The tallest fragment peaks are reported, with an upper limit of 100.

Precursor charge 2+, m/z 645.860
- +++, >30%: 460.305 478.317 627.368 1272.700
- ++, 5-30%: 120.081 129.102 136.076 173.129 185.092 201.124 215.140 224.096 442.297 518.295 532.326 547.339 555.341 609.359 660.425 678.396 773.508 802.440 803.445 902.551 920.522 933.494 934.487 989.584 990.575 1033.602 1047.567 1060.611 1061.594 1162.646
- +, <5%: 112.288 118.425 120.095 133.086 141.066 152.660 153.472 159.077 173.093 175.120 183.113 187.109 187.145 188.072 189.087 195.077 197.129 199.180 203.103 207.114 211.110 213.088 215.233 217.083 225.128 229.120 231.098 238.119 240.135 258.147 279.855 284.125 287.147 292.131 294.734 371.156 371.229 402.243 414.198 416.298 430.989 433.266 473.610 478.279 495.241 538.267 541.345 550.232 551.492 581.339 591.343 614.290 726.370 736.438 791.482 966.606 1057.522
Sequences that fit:
1. ETASELLMRLK [90%]
Chemical formula: C55H99N15O18S | Share of listed intensity explained: 16% | Backbone bonds with an ion: 8 of 10 | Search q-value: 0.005 | Source protein: Spectrin beta chain, non-erythrocytic 1 (SPTBN1, Q01082) | Protein's organism: Homo sapiens | Precursor neutral mass: 1289.705 Da
Labelled peaks:
773.508: y6
129.102: y1-H2O
989.584: y8
660.425: y5
902.551: y7
1060.611: y9
547.339: y4
581.339: y10²⁺
203.103: a2
371.156: b4-H2O
726.370: b7-H2O
213.088: b2-H2O
284.125: b3-H2O
231.098: b2
416.298: y3

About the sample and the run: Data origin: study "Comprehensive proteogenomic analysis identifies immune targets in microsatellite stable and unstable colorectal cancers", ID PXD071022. Species sampled: Homo sapiens. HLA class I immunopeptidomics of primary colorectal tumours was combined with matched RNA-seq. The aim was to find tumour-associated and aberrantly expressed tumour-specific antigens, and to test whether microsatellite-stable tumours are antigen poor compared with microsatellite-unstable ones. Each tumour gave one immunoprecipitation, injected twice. Conditions of this sample: material: primary tumor tissue (colon); clinical group: colorectal adenocarcinoma; extract: HLA class I peptides (W6/32 immunoprecipitation). Digestion enzyme: none used. Instrument used: Orbitrap Ascend.